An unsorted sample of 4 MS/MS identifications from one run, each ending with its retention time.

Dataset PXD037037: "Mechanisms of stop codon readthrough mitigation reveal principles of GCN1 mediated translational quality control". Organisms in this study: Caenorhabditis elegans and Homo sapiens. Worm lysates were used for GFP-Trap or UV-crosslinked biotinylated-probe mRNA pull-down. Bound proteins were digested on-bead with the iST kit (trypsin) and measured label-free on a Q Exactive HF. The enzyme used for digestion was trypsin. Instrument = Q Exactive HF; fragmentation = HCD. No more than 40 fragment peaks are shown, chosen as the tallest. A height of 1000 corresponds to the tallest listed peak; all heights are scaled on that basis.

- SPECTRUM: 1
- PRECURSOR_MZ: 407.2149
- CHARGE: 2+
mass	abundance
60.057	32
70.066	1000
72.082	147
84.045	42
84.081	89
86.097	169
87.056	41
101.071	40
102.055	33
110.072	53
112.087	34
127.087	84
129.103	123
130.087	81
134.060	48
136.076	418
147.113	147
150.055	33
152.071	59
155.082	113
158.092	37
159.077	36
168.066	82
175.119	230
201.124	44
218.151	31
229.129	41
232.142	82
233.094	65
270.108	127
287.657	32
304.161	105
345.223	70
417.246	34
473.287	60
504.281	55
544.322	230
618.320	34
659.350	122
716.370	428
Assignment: PGDAQIGR
Est. probability: 99%
Competing matches: n/a
Peak annotations:
  70.066 immonium P
  716.370 y_7
  544.322 y_5
  175.119 y_1
  86.097 immonium L/I
  270.108 b_3
  659.350 y_6
  155.082 b_2
  127.087 a_2
  232.142 y_2
  345.223 y_3
  473.287 y_4
  84.045 immonium Q-NH3
  101.071 immonium Q
  158.092 y_1-NH3
  112.087 immonium R-NH3
Eluted at 18.3 min

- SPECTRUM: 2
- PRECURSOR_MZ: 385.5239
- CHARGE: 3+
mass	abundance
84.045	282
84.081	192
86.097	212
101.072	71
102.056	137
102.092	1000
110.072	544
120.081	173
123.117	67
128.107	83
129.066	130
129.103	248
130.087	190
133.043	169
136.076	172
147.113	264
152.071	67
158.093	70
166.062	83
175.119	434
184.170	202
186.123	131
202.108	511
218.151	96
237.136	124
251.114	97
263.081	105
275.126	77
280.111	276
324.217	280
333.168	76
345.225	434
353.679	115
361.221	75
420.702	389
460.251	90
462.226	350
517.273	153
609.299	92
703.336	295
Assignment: TNVHGEGN(deam)GIR
Est. probability: 99%
Competing matches: n/a
Peak annotations:
  110.072 immonium H
  345.225 y_3
  175.119 y_1
  420.702 y_8^2
  703.336 y_7
  84.045 immonium E-H2O
  86.097 immonium L/I
  517.273 y_5
  102.056 immonium E
  460.251 y_4
  158.093 y_1-NH3
Eluted at 18.3 min

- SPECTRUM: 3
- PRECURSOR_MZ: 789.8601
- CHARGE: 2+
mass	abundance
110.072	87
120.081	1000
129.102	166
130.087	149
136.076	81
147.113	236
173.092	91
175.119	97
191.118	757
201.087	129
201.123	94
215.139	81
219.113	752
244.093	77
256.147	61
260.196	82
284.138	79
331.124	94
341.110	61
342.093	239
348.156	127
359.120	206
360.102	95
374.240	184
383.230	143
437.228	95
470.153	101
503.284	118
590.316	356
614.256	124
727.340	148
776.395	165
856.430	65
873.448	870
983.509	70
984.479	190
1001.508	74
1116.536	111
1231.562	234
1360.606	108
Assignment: FAEN(deam)DQPWSENIK
Est. probability: 99%
Competing matches: n/a
Peak annotations:
  120.081 immonium F
  873.448 y_7
  191.118 a_2
  219.113 b_2
  590.316 y_5
  342.093 int(EN(deam)D-H2O)
  147.113 y_1
  1231.562 y_10
  359.120 int(N(deam)DQ)
  984.479 y_8-NH3
  374.240 y_3
  129.102 y_1-H2O
  776.395 y_6
  130.087 y_1-NH3
  727.340 int(PWSENI)
  201.087 int(AE)
  348.156 b_3
  614.256 int(PWSEN)
  503.284 y_4
  1116.536 y_9
  1360.606 y_11
  437.228 y_7^2
  360.102 int(EN(deam)D)
  331.124 int(SEN)
  173.092 int(AE-CO)
  260.196 y_2
  284.138 int(PW)
  244.093 int(DQ)
  1001.508 y_8
  856.430 y_7-NH3
  256.147 int(PW-CO)
Eluted at 91.7 min

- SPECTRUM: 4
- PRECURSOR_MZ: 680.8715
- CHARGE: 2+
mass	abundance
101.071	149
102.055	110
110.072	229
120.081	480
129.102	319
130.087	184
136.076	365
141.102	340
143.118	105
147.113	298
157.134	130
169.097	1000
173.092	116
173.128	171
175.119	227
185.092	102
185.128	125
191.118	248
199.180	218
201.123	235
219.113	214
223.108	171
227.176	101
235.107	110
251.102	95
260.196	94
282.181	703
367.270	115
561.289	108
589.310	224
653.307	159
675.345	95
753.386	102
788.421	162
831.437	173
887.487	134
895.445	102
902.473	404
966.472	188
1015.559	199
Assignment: PALIALEPM(ox)YAR
Est. probability: 90%
Competing matches: PALIALEP(ox)MYAR (10%)
The doubt is over which residue is modified.
Peak annotations for the leading candidate:
  169.097 b_2
  282.181 b_3
  902.473 y_8-CH4SO
  136.076 immonium Y
  141.102 a_2
  175.119 y_1
  589.310 y_5-CH4SO
  1015.559 y_9-CH4SO
  966.472 y_8
  831.437 y_7-CH4SO
  653.307 y_5
  102.055 immonium E
Eluted at 116.9 min